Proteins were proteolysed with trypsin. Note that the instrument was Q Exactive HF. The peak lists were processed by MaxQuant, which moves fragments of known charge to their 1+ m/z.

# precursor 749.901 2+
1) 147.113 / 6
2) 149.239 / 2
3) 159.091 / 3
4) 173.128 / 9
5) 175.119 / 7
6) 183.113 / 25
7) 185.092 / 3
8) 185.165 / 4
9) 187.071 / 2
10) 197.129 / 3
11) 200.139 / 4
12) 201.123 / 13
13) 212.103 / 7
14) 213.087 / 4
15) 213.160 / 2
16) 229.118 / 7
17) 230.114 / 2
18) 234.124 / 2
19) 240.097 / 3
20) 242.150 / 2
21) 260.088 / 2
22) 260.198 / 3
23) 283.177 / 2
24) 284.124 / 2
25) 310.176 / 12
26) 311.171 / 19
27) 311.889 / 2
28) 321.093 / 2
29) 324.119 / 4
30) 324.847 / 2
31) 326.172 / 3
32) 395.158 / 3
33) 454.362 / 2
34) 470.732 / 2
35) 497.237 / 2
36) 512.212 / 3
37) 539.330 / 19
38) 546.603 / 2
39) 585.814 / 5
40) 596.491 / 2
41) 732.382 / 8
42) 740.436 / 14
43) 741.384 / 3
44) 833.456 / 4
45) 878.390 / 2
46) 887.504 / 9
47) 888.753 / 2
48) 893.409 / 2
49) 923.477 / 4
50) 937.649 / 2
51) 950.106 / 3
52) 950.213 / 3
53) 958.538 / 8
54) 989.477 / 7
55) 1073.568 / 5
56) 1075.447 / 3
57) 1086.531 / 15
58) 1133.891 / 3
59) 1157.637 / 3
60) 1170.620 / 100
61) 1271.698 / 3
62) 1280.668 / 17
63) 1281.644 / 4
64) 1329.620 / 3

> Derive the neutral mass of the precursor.
The calculation (m/z − 1.00728) × 2 returns 1497.787 Da.

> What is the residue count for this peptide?
It contains 13 residues.

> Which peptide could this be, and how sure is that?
{"VTQPDAFGLFLYK": "99%"}

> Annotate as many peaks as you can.
147.113 is y1, 310.176 is y2, 740.436 is y6, 887.504 is y7, 958.538 is y8, 1073.568 is y9, 1170.620 is y10, 585.814 is y10^2, 201.123 is b2, 1280.668 is y11-H2O, 1281.644 is y11-NH3, 183.113 is b2-H2O, 311.171 is b3-H2O, 173.128 is a2, 741.384 is parent-NH3^2, 185.092 is int(PD-CO), 187.071 is int(DA), 212.103 is int(TQ-H2O), 213.087 is int(PD), 230.114 is int(TQ), 284.124 is int(PDA)

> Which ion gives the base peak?
The signal at m/z 1170.620 corresponds to y10, namely the last 10 residues (PDAFGLFLYK), charge 1+.